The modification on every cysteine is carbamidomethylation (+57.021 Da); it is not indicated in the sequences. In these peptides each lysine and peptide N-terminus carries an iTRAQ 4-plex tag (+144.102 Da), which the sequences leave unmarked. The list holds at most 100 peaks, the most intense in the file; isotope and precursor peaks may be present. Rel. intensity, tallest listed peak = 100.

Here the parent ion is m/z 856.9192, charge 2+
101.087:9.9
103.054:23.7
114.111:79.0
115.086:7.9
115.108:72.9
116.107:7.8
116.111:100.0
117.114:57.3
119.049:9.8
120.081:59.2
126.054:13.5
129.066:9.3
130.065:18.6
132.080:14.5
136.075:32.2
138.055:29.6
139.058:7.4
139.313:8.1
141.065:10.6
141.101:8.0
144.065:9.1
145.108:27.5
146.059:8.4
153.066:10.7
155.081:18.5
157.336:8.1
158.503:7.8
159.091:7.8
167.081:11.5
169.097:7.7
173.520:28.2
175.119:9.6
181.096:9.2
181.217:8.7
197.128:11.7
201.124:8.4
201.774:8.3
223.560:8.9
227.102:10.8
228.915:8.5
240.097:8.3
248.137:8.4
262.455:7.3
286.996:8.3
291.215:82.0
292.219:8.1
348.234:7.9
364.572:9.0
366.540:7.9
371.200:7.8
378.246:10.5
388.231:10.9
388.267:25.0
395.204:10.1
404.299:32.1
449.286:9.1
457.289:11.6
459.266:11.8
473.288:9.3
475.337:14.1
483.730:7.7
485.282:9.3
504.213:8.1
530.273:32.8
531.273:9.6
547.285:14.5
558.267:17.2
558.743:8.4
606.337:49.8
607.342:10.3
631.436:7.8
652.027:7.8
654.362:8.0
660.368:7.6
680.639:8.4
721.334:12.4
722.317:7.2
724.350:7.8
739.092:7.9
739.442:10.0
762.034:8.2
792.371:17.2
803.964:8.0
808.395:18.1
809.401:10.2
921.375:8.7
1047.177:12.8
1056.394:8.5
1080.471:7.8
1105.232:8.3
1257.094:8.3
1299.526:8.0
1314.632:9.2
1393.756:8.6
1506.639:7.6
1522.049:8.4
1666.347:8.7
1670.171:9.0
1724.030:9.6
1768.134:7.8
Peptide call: SYYYAISDFAVGGR
Certainty: very strong
Other contenders: none found
PTMs: only the fixed ones
Precursor error: -5.2 ppm
Explained intensity: 43%
Bonds covered: 9 of 13
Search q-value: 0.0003
Protein: Laminin subunit gamma-1 (LAMC1, P11047)
Position in protein: 272-285
Neutral mass: 1711.824 Da
Assigned peaks: 114.11 reporter, 115.11 reporter, 116.11 reporter, 116.11 reporter, 117.11 reporter, 120.08 immonium F, 136.08 immonium Y, 145.11 tag ion, 175.12 y1, 371.20 y4-NH3, 388.23 y4, 395.20 b2, 459.27 y5, 530.27 a3, 531.27 a3 isotope, 558.27 b3, 606.34 y6, 607.34 y6 isotope, 721.33 b4, 792.37 b5, 808.40 y8, 809.40 y8 isotope

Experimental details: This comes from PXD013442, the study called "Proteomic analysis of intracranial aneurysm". Sampled organism(s): Homo sapiens. Sample conditions: material: brain vessel tissue; groups in itraq mix: control and three intracranial aneurysm subgroups (pooled). Proteins were proteolysed with trypsin. Measured on LTQ Orbitrap (HCD).